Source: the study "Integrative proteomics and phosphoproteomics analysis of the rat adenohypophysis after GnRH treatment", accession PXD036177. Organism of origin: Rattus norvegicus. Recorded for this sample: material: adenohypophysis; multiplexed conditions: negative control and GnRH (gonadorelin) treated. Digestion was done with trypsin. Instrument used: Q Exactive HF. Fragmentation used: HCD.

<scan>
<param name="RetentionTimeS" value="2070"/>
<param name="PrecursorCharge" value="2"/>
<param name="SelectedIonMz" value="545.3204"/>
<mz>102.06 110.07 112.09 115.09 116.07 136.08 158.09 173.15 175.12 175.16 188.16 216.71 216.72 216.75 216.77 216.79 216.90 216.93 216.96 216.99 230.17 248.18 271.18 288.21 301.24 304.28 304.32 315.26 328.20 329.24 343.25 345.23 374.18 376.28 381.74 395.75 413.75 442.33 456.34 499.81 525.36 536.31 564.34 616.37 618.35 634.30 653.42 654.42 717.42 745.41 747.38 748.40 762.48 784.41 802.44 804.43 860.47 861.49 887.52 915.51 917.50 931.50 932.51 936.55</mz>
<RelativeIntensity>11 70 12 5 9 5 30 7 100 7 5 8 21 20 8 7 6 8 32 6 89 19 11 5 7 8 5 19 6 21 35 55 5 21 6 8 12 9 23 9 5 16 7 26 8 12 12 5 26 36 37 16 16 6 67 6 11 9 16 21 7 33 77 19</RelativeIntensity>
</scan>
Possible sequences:
1. (+229.16)-LLC(+57.02)EGLR (confidence 99%)
Modifications: a TMT 6/10/11-plex tag on the N-terminus and carbamidomethylation on C3
Cleavages seen: 6 of 6
Measured neutral mass: 1088.626 Da
Residues the ladder does not order: none
Labelled peaks:
* 102.06 = immonium E
* 112.09 = immonium R-NH3
* 158.09 = y1-NH3
* 175.12 = y1
* 230.17 = cleaved tag
* 271.18 = y2-NH3
* 288.21 = y2
* 315.26 = a1
* 328.20 = y3-NH3
* 343.25 = b1
* 345.23 = y3
* 456.34 = b2
* 536.31 = precursor-H2O²⁺
* 616.37 = b3
* 634.30 = y5
* 717.42 = a4
* 745.41 = b4
* 747.38 = y6
* 802.44 = b5